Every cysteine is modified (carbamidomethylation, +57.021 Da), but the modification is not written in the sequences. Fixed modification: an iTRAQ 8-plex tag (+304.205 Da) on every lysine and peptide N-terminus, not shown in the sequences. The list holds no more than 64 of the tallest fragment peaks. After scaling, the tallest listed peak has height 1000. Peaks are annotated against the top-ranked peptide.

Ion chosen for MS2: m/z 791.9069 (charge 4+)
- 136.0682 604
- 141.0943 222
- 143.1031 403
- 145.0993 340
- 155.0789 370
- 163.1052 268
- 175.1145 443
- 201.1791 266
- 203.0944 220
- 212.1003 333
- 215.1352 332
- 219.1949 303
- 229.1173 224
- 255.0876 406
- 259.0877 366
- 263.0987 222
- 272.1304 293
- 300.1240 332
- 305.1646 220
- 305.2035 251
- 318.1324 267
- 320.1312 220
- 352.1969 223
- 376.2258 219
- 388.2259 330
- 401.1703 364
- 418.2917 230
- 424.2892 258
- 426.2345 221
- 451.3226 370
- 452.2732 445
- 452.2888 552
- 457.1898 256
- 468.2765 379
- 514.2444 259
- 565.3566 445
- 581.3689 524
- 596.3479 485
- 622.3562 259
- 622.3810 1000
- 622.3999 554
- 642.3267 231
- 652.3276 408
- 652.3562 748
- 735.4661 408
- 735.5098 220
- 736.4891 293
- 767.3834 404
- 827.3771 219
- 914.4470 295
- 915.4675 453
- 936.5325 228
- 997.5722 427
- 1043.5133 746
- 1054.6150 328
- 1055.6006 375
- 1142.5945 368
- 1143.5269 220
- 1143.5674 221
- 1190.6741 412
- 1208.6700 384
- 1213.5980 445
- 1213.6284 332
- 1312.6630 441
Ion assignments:
272.1304  y2-NH3
318.1324  int TTD
388.2259  y3
424.2892  a1
452.2888  b1
565.3566  b2
622.3810  b3
652.3562  y5
735.4661  b4
767.3834  y6
914.4470  y7
997.5722  b6
1054.6150  b7
1190.6741  b9-H2O
1208.6700  b9
1213.5980  y10
1312.6630  y11
Sequences that fit:
#1 FLGLFDGPGITTDTIVAVEFDTYVNR (confidence 90%)
Theoretical neutral mass: 3163.6384 Da; Bonds covered: 13 of 25; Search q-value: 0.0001; Protein match: Legume lectin domain-containing protein (Ahy_A07g036498, A0A445CGD5); Taxon: Arachis hypogaea; Precursor neutral mass: 3163.598 Da; Order taken from the database: F5-D6, P8-G9, I10-I15, A17-E19, T22-Y23, V24-R26

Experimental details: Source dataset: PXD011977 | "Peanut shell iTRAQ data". Material from Arachis hypogaea was analysed. Sample conditions: run type: fraction series; material: shell; extract: high-pH reversed-phase peptide fraction; itraq channels: mixed treatment conditions. Protein cleavage by trypsin. Mass spectrometer: TripleTOF 5600.